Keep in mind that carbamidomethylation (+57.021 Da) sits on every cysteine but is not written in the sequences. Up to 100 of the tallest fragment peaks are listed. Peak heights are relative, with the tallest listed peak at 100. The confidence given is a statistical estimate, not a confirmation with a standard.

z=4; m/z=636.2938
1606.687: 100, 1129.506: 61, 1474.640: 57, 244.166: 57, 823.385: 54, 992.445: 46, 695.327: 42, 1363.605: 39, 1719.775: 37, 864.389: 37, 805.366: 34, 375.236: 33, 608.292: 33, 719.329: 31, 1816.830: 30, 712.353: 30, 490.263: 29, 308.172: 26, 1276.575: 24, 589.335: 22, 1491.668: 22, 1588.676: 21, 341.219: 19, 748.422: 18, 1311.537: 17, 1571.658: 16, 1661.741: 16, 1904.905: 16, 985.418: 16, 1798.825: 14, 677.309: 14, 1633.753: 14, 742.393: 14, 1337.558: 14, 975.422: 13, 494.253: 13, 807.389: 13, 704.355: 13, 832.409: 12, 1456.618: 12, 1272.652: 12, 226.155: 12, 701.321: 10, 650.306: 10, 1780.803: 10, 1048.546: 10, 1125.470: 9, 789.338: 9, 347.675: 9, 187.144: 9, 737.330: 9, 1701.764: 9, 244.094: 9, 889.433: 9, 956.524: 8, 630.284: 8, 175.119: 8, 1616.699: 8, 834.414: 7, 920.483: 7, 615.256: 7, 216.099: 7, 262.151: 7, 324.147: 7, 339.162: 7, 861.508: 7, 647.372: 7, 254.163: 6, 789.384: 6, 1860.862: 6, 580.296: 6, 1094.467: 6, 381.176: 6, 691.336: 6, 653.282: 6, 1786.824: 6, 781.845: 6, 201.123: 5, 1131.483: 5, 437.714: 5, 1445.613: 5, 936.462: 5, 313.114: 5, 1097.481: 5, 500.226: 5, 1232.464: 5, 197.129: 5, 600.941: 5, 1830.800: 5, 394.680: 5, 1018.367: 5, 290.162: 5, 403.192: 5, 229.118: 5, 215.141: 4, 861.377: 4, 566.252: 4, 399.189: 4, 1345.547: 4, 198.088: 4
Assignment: AVHWNSQIDQSFHQCDVDLSR
Confidence: 99%
Close rivals: none in contention
Precursor error: +0.2 ppm
Backbone bonds with an ion: 18 of 20
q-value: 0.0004
Taxon: Danio rerio
Order taken from the database: A1-H3
What each peak is:
y13: 1606.687
y9: 1129.506
y12-17: 1474.640
b7: 823.385
y8: 992.445
b6: 695.327
y11: 1363.605
y14: 1719.775
y7: 864.389
b7-18: 805.366
y3: 375.236
b5: 608.292
y4: 490.263
b3: 308.172
y10: 1276.575
y5: 589.335
y12: 1491.668
y13-18: 1588.676
b14-17: 1661.741
b6-18: 677.309
y8-17: 975.422
b4: 494.253
y6: 704.355
y12-18^2+: 737.330
y14-18: 1701.764
DQ internal: 244.094
y10-17^2+: 630.284
y1: 175.119
SQ internal: 216.099
y2: 262.151
HW internal: 324.147
b6-18^2+: 339.162
a5: 580.296
LS internal: 201.123
b8: 936.462
QSFH internal: 500.226
y15-17: 1830.800
b3-18: 290.162
b7-18^2+: 403.192
ID internal: 229.118
SQ-18 internal: 198.088

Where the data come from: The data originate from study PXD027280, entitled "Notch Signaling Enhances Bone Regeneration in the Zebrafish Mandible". The sample comes from Danio rerio. Experimental condition: material: regenerating mandible tissue. The peptides result from digestion with trypsin. Measured on Q Exactive HF. These are deconvoluted peaks, so an ion of higher charge, the precursor included, can appear at its 1+ m/z.